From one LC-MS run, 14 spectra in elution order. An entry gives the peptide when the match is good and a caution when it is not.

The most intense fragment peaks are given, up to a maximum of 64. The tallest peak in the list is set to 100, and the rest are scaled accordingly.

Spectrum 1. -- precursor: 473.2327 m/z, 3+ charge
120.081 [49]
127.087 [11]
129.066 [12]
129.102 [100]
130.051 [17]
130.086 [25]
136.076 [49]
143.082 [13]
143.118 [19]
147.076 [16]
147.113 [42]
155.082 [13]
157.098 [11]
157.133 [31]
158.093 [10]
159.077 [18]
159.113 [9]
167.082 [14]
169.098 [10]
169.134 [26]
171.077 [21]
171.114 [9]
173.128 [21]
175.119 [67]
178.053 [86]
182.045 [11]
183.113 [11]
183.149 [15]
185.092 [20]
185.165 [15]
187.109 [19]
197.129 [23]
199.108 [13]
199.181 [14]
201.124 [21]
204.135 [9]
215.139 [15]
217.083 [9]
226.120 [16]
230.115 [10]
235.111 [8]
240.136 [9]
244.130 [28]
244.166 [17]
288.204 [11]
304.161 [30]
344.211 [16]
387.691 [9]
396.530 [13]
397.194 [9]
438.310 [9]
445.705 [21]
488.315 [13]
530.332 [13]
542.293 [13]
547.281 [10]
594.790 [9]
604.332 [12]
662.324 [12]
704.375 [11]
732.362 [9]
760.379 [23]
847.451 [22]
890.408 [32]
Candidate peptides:
1) AGTPSLPMDKDER isolated at M+1: more likely than not, 75%
2) other: less likely, 25%
Fragment annotation: b2 = 129.07, y1-NH3 = 158.09, y1 = 175.12, b3 = 230.12, y2 = 304.16, y10^3 = 396.53, y7^2 = 445.71, y4 = 547.28, y7 = 890.41

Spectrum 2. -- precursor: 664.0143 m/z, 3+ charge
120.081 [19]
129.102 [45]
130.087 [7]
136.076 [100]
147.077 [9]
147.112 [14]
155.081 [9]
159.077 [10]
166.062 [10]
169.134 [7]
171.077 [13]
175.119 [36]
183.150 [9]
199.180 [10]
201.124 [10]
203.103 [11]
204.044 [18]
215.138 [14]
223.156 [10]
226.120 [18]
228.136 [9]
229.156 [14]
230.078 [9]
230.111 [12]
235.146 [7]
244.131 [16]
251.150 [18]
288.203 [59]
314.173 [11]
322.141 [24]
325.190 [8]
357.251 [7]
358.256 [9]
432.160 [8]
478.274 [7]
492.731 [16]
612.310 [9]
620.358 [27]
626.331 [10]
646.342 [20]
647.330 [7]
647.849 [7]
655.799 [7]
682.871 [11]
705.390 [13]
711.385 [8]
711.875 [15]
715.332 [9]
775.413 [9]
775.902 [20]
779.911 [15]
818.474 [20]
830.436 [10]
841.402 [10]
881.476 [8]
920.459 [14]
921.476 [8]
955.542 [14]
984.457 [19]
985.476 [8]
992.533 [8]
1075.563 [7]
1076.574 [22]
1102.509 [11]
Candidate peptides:
1) TGYVQQQDLHLQTTTVR isolated at M+2: highly likely, 85%
2) other: less likely, 15%
Modifications: none
Share of listed intensity explained: 30%
Fragment annotation: Imm-Y = 136.08, b2 = 159.08, y1 = 175.12, b3 = 322.14, y8^2 = 478.27, y11-NH3^2 = 647.85, y6 = 705.39, y12-H2O^2 = 711.39, y12-NH3^2 = 711.88, y13-H2O^2 = 775.41, y13-NH3^2 = 775.90, y7 = 818.47, y8 = 955.54

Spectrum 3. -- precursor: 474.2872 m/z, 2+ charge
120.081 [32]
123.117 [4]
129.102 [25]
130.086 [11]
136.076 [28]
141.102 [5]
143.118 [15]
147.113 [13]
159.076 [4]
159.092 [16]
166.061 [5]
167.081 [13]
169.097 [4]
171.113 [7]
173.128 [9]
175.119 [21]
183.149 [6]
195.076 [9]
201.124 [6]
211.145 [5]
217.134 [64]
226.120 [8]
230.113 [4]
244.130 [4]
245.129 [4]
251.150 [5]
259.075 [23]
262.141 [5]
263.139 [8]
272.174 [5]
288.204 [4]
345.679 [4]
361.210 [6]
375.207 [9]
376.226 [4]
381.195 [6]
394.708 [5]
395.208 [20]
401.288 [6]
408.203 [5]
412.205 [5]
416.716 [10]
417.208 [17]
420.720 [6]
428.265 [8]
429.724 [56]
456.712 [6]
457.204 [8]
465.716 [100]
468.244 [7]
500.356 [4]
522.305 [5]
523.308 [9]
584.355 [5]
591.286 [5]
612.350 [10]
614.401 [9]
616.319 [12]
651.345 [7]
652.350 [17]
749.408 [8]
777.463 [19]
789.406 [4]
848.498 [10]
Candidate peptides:
1) VAYNVLLR: almost certain, 98%
Modifications: none
Share of listed intensity explained: 16%
Fragment annotation: Imm-Y = 136.08, a2 = 143.12, b2 = 171.11, y1 = 175.12, y2 = 288.20, y3 = 401.29, y4 = 500.36, y5 = 614.40, y6 = 777.46, y7 = 848.50

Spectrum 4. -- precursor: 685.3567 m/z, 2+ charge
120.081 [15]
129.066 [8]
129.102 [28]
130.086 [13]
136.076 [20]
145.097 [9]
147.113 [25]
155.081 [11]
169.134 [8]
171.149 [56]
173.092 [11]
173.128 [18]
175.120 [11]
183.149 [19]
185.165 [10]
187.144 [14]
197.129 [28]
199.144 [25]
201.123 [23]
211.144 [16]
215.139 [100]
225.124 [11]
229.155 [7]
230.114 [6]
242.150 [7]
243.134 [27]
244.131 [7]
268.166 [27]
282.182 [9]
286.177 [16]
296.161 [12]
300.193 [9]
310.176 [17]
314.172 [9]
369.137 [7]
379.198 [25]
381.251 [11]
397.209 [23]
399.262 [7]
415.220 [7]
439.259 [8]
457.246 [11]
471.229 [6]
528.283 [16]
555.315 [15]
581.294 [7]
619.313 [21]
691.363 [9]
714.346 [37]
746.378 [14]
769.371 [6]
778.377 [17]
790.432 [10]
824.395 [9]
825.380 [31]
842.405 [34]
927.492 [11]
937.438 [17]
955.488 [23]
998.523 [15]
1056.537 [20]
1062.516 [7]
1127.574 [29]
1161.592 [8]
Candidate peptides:
1) EIATIQGESFFK: almost certain, 99%
Modifications: none
Share of listed intensity explained: 49%
Fragment annotation: Imm-F = 120.08, y1-H2O = 129.10, y1-NH3 = 130.09, int(AT-CO) = 145.10, y1 = 147.11, int(AT-H2O) = 155.08, int(AT) = 173.09, a2 = 215.14, b2-H2O = 225.12, int(IQ) = 242.15, b2 = 243.13, a3 = 286.18, b3-H2O = 296.16, b3 = 314.17, b4-H2O = 397.21, int(IATI) = 399.26, b4 = 415.22, y4 = 528.28, y6 = 714.35, y7-H2O = 824.40, y7-NH3 = 825.38, y7 = 842.41, y8 = 955.49, y9 = 1056.54, y10 = 1127.57

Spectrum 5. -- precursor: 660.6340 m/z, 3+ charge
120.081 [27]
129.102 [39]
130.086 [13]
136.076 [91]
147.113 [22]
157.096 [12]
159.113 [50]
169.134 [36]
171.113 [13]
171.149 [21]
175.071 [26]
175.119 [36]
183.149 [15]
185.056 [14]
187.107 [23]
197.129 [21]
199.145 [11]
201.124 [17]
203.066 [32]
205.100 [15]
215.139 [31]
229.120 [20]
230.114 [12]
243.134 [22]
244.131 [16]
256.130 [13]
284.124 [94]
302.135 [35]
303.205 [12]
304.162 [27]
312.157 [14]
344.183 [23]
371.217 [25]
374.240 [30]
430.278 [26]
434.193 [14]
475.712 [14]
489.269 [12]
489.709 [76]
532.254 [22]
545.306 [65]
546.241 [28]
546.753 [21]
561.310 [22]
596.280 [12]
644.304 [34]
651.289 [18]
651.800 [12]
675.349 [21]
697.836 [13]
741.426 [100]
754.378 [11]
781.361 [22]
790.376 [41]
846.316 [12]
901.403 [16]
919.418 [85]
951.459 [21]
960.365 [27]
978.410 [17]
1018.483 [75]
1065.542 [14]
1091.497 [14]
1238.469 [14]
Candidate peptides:
1) DSVEHYDNYDPVDLAAR isolated at M+1: almost certain, 99%
Modifications: none
Share of listed intensity explained: 33%
Fragment annotation: Imm-Y = 136.08, a2 = 175.07, y1 = 175.12, b2-H2O = 185.06, b2 = 203.07, b3-H2O = 284.12, b3 = 302.14, int(DPV) = 312.16, y7^2 = 371.22, y4 = 430.28, y5 = 545.31, y7 = 741.43, b8 = 960.37, b10 = 1238.47

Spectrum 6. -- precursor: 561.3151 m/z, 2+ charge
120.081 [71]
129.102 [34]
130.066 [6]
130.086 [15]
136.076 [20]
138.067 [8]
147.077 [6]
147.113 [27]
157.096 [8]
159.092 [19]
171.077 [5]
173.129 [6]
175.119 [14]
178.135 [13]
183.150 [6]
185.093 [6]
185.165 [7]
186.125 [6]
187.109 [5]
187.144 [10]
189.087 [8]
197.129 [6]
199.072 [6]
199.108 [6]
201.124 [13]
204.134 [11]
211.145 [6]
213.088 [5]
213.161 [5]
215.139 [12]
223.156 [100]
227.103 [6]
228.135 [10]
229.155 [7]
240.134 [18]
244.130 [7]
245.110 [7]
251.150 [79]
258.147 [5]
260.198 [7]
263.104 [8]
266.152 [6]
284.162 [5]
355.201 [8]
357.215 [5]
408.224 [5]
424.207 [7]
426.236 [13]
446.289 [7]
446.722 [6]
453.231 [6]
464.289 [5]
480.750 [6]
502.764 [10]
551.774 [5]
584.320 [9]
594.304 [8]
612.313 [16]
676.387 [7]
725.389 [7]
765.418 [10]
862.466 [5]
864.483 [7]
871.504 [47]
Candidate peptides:
1) [Carbamyl]-TLVVQYEVK: about even, 40%
2) other: about even, 60%
Fragment annotation: y1-H2O = 129.10, y1-NH3 = 130.09, Imm-Y = 136.08, y1 = 147.11, y2-NH3 = 229.16, b2-H2O = 240.13, b2 = 258.15, b3 = 357.22, y6 = 765.42, y7 = 864.48

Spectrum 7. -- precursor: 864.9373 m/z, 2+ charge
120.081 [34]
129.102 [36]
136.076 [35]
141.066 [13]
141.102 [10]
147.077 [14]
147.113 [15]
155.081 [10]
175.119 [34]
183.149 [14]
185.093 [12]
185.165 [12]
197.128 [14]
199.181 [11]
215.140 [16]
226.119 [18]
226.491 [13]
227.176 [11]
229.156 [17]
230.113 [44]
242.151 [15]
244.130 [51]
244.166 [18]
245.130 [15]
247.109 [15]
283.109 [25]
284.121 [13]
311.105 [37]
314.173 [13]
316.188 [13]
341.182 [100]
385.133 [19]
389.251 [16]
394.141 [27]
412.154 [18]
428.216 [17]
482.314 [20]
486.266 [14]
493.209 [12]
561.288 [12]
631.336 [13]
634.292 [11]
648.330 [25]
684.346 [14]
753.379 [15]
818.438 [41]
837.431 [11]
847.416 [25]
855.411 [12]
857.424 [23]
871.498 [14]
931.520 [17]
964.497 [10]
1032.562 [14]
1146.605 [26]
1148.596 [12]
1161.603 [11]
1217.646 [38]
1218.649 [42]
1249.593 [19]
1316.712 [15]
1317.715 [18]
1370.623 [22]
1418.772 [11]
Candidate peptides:
1) M[Oxidation]YTVANTLGISGDTIR isolated at M+1: almost certain, 99%
Modifications: oxidation on M1
Share of listed intensity explained: 36%
Fragment annotation: Imm-Y = 136.08, y1 = 175.12, b2-CH4SO = 247.11, a2 = 283.11, b2 = 311.11, y3 = 389.25, b3-H2O = 394.14, b3 = 412.15, y4-H2O = 486.27, b4-H2O = 493.21, y6 = 648.33, y8 = 818.44, y9 = 931.52, y10 = 1032.56, y11 = 1146.61, y12 = 1217.65, y12 13C = 1218.65, y13 = 1316.71, y13 13C = 1317.72

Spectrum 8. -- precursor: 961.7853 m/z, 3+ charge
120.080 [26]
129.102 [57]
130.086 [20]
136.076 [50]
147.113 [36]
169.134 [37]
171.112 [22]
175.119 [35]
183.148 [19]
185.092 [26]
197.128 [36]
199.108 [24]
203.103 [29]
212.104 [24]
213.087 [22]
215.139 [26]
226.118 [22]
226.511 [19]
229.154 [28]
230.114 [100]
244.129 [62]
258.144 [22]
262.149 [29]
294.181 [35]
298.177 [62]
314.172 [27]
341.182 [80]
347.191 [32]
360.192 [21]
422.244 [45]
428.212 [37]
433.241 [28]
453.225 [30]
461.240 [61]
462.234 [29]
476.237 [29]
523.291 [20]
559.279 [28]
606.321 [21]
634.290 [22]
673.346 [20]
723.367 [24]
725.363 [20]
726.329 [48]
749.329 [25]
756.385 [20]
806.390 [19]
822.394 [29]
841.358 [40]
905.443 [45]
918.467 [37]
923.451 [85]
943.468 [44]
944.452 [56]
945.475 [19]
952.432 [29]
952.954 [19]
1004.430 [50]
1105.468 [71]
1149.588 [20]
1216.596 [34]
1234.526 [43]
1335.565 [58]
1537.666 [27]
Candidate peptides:
1) TPVYPTYTPPVQTTTETYDSYEAEK isolated at M+2: almost certain, 99%
Modifications: none
Share of listed intensity explained: 45%
Fragment annotation: y1-H2O = 129.10, y1-NH3 = 130.09, Imm-Y = 136.08, y1 = 147.11, a2 = 171.11, b2 = 199.11, y2-H2O = 258.14, int(PPV) = 294.18, b3 = 298.18, y3 = 347.19, int(PVY) = 360.19, a4 = 433.24, b4 = 461.24, y4 = 476.24, int(PPVQT) = 523.29, y6 = 726.33, b7 = 822.39, y7 = 841.36, b8-H2O = 905.44, b8 = 923.45, y8 = 1004.43, y9 = 1105.47, y10 = 1234.53, y11 = 1335.57, y13 = 1537.67

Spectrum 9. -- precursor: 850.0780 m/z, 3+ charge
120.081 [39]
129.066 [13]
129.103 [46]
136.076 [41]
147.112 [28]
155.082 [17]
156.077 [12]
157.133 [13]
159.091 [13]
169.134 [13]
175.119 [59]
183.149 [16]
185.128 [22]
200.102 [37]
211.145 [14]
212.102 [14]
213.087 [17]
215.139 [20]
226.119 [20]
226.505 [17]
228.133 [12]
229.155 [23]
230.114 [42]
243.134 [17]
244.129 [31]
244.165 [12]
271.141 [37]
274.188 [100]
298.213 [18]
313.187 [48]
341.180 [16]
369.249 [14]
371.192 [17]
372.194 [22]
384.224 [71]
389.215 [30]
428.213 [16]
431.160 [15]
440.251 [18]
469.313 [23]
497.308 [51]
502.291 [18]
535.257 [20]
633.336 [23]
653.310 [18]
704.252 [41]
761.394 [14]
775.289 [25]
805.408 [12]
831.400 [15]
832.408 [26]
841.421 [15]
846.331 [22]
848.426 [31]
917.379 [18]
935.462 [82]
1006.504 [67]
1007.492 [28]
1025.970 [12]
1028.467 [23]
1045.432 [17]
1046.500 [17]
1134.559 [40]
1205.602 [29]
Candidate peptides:
1) IAQALPGM[Oxidation]EGTDAAAQASSQMIDVR isolated at M+1: highly likely, 85%
2) IAQALP[Oxidation]GMEGTDAAAQASSQMIDVR isolated at M+1: less likely, 15%
Modifications: oxidation on M8
Share of listed intensity explained: 52%
Fragment annotation, assuming the first: int(PG) = 155.08, a2 = 157.13, y1 = 175.12, int(LP-CO) = 183.15, b2 = 185.13, int(AQ) = 200.10, int(LP) = 211.15, int(AQA) = 271.14, y2 = 274.19, b3 = 313.19, b4 = 384.22, y3 = 389.22, int(PGM[Oxidation]E) = 431.16, a5 = 469.31, b5 = 497.31, y5 = 633.34, y6 = 761.39, y7-NH3 = 831.40, y7-NH3 13C = 832.41, y7 = 848.43, y8 = 935.46, y9 = 1006.50, y20^2 = 1025.97, y10 = 1134.56, y11 = 1205.60

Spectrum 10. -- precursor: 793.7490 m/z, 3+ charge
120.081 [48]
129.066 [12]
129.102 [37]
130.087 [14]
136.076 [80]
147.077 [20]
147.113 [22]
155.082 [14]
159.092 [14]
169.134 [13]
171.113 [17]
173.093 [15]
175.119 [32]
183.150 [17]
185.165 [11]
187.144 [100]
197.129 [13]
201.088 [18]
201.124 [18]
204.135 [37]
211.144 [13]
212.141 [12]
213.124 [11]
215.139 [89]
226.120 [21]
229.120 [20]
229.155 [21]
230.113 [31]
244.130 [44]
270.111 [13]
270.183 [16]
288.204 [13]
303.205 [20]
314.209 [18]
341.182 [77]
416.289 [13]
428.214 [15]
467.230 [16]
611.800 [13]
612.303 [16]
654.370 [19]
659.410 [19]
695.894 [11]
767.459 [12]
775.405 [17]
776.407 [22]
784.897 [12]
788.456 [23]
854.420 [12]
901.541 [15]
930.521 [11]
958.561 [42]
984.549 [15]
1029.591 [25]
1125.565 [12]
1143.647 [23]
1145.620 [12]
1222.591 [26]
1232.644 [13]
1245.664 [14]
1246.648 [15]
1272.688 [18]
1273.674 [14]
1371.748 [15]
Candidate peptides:
1) IGVVQTAYANGASTNYITQHLR isolated at M+2: more likely than not, 80%
2) IGVVQTAYAN[Deamidated]GASTNYITQHLR isolated at M+1: less likely, 10%
Fragment annotation, assuming the first: Imm-Y = 136.08, b2 = 171.11, y1 = 175.12, b3 = 270.18, y2 = 288.20, y5 = 654.37, y6 = 767.46, y7 = 930.52, y9 = 1145.62, b13 = 1232.64

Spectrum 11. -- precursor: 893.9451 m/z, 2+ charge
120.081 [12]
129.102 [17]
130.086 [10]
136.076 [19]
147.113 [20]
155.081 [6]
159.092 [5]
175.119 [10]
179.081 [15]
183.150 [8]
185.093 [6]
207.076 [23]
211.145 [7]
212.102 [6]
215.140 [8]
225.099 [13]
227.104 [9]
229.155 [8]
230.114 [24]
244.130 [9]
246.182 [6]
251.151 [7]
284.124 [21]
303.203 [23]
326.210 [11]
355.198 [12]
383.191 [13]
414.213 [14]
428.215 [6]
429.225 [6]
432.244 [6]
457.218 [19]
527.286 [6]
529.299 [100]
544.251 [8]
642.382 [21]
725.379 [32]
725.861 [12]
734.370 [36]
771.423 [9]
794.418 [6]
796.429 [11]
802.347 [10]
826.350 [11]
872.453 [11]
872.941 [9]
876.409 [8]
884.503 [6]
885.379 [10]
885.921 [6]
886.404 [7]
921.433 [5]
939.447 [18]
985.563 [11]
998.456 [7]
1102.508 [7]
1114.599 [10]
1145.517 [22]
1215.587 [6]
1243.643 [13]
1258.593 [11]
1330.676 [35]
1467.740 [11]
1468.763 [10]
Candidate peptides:
1) [Carbamyl]-YIHSEETLEIPEGVK: highly likely, 90%
Modifications: carbamylation on the N-terminus
Share of listed intensity explained: 68%
Fragment annotation: y1-H2O = 129.10, y1-NH3 = 130.09, Imm-Y = 136.08, y1 = 147.11, a1 = 179.08, int(IP-CO) = 183.15, b1 = 207.08, int(IP) = 211.15, int(TL) = 215.14, int(HS) = 225.10, int(PE) = 227.10, y2-NH3 = 229.16, y2 = 246.18, int(IH) = 251.15, int(PEG) = 284.12, y3 = 303.20, int(PEGV) = 383.19, a3 = 429.23, y4 = 432.24, b3 = 457.22, y5 = 529.30, b4 = 544.25, y6 = 642.38, y13-NH3^2 = 725.86, y13^2 = 734.37, y7 = 771.42, b6 = 802.35, y8 = 884.50, b7-H2O = 885.38, y9 = 985.56, b8-H2O = 998.46, y10 = 1114.60, b9 = 1145.52, y11 = 1243.64, b10 = 1258.59, y12 = 1330.68, y13 = 1467.74

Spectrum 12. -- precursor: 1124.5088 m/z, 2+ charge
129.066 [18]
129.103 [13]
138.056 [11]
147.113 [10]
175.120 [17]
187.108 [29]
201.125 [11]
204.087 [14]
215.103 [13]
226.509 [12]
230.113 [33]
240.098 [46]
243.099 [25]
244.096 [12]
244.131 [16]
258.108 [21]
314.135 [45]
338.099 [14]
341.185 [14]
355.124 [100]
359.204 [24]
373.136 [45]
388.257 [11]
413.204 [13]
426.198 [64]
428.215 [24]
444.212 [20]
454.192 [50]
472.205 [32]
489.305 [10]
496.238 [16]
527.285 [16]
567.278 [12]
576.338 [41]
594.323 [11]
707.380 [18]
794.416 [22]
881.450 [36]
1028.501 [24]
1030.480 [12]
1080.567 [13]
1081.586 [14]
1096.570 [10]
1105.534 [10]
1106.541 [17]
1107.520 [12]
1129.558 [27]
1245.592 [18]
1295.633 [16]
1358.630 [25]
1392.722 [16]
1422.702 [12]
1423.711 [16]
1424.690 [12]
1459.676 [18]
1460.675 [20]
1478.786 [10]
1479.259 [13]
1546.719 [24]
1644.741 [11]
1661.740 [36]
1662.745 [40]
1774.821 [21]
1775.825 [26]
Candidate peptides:
1) EQDVLDSTNDTFSSMSTQLK isolated at M+2: highly likely, 90%
Modifications: none
Share of listed intensity explained: 57%
Fragment annotation: y1-H2O = 129.10, y1 = 147.11, int(DV-CO) = 187.11, int(DV) = 215.10, a2 = 230.11, b2-H2O = 240.10, int(QD) = 244.10, b2 = 258.11, b3-H2O = 355.12, b3 = 373.14, y3 = 388.26, a4 = 444.21, b4-H2O = 454.19, b4 = 472.21, y4 = 489.31, b5-H2O = 567.28, y5 = 576.34, y6 = 707.38, y7 = 794.42, y8 = 881.45, y10 = 1129.56, y12 = 1358.63, y13 = 1459.68, y13 13C = 1460.68, y14 = 1546.72, y15 = 1661.74, y15 13C = 1662.75, y16 = 1774.82, y16 13C = 1775.83

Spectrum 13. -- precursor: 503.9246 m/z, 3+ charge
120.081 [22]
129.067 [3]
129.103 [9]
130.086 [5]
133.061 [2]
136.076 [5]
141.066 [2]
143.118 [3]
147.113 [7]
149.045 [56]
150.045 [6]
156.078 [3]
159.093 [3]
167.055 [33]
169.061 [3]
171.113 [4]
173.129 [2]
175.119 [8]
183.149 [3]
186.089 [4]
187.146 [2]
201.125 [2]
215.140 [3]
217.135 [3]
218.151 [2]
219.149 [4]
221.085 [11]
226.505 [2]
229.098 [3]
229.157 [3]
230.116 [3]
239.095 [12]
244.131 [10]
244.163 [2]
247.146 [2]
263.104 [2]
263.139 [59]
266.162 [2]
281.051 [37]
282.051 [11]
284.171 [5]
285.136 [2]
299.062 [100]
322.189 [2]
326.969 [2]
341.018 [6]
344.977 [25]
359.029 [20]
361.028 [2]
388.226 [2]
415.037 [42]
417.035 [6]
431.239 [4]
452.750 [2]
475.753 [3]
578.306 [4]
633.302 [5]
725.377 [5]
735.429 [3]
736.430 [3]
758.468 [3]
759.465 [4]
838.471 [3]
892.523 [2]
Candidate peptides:
1) IGQDQELFFFHK isolated at M+1: highly likely, 90%
Modifications: none
Share of listed intensity explained: 12%
Fragment annotation: Imm-F = 120.08, y1-H2O = 129.10, y1-NH3 = 130.09, a2 = 143.12, y1 = 147.11, b2 = 171.11, y2-H2O = 266.16, y2 = 284.17, y3 = 431.24, y4 = 578.31, y5 = 725.38, y6 = 838.47

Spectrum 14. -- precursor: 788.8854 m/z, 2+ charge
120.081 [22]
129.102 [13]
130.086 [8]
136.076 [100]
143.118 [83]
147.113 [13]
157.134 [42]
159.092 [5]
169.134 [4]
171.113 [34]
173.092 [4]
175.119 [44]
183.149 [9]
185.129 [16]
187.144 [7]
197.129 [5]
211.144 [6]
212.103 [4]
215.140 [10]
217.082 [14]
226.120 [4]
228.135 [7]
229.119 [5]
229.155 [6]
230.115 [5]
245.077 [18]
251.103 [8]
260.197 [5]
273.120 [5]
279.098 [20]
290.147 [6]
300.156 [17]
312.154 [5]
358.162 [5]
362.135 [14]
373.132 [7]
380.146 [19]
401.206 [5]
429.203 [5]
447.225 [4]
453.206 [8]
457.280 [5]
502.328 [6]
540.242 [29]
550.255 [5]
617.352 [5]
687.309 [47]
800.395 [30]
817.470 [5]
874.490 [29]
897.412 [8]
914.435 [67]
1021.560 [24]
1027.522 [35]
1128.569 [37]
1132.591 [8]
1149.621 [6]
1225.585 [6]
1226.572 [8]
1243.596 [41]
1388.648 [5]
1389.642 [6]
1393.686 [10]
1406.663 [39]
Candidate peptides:
1) AVYN[Deamidated]TLNLFSYDR: almost certain, 99%
Modifications: deamidation on N4
Share of listed intensity explained: 71%
Fragment annotation: Imm-F = 120.08, Imm-Y = 136.08, a2 = 143.12, b2 = 171.11, y1 = 175.12, int(TL-CO) = 187.14, int(TL-H2O) = 197.13, int(TL) = 215.14, int(N[Deamidated]T) = 217.08, int(LN) = 228.14, int(SY) = 251.10, y2-NH3 = 273.12, int(YN[Deamidated]) = 279.10, y2 = 290.15, int(YN[Deamidated]T-H2O) = 362.14, int(YN[Deamidated]T) = 380.15, y3 = 453.21, y4 = 540.24, b5 = 550.26, y5 = 687.31, y6 = 800.40, y7-NH3 = 897.41, y7 = 914.44, y8 = 1027.52, y9 = 1128.57, y10-H2O = 1225.59, y10-NH3 = 1226.57, y10 = 1243.60, y11-H2O = 1388.65, y11-NH3 = 1389.64, y11 = 1406.66

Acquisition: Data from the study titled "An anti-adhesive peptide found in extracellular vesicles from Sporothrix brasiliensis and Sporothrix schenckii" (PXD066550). The sample analysed here came from Sporothrix sp. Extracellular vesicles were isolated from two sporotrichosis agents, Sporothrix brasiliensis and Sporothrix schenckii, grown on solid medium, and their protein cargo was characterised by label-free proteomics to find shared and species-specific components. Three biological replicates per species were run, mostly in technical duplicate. The sample was digested using trypsin. Fragmentation by HCD; spectra measured on Orbitrap Exploris 480.